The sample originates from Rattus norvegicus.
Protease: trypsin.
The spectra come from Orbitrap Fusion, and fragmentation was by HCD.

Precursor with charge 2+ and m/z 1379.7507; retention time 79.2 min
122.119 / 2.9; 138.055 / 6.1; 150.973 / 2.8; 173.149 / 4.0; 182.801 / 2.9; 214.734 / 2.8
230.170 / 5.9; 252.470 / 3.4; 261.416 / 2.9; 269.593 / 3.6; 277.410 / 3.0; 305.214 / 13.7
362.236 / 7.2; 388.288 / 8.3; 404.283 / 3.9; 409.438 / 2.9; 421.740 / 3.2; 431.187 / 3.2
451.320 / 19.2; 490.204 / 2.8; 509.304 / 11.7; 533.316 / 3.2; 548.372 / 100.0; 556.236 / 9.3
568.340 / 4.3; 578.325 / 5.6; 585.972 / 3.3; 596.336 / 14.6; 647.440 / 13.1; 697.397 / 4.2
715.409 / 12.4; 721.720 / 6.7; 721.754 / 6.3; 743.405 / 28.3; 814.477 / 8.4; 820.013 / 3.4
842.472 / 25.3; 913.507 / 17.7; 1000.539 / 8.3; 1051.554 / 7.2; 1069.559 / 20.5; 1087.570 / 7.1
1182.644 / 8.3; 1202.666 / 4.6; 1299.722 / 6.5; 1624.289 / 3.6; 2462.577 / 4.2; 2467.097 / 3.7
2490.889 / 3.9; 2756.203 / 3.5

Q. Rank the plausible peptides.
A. (+304.21)-GFSFVASSLVQEPSQQDVPK(+304.21)
Certainty: 99%
Alternative assignments: n/a

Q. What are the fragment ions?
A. 305.214 -> whole tag | 362.236 -> b1 | 451.320 -> y1 | 509.304 -> b2 | 548.372 -> y2 | 556.236 -> internal-PSQQD | 568.340 -> a3 | 578.325 -> b3-H2O | 596.336 -> b3 | 647.440 -> y3 | 715.409 -> a4 | 743.405 -> b4 | 814.477 -> a5 | 842.472 -> b5 | 913.507 -> b6 | 1000.539 -> b7 | 1069.559 -> b8-H2O | 1087.570 -> b8 | 1182.644 -> b9-H2O | 1202.666 -> y8 | 1299.722 -> b10

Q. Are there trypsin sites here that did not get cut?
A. Count: 0.

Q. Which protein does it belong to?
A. Ribosomal protein S6 kinase (Rps6ka2, A0A8I6AWJ2), residues 404 to 423; number of other genes with the same peptide: 1.

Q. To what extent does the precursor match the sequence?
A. The expected m/z is 1379.7490, making the error +1.2 ppm.